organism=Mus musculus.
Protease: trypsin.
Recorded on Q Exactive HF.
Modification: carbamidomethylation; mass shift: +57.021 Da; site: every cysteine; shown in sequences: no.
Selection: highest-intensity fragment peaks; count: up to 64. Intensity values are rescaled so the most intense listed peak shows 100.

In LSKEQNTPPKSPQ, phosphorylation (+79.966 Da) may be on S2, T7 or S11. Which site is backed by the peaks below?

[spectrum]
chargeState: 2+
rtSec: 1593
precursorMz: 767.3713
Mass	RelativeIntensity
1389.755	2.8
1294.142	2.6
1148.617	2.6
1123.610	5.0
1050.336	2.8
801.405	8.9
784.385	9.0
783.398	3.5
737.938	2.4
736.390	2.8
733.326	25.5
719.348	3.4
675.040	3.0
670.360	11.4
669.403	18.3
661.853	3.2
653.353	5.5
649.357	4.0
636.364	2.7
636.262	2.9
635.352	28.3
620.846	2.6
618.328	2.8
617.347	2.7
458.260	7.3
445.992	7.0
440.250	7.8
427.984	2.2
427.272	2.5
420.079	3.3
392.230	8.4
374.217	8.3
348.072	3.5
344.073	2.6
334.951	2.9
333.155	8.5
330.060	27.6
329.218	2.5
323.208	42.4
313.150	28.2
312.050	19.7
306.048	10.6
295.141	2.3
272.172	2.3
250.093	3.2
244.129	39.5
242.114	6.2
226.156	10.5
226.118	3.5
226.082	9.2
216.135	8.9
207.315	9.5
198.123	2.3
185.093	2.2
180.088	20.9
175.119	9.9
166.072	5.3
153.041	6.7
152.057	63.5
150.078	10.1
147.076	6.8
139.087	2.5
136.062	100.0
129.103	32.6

ion(s): y6 at 733.326, b7 at 801.405 and b10 at 1123.610 | fits: S11 | does not fit: T7. ion(s): b4 at 458.260, y6 at 733.326 and b7 at 801.405 | fits: S11 | does not fit: S2. Modification site S11, peptide LSKEQNTPPKS(+79.97)PQ.

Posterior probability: 99%
Annotation:
y1	147.076
y2	244.129
y6	733.326
b3	329.218
b4	458.260
b7	801.405
b10	1123.610
y2-H2O	226.118
y3-H3PO4	313.150
y6-H3PO4	635.352
y11-H3PO4^2	618.328
b4-H2O	440.250
b7-H2O	783.398
b7-NH3	784.385
int. PPK	323.208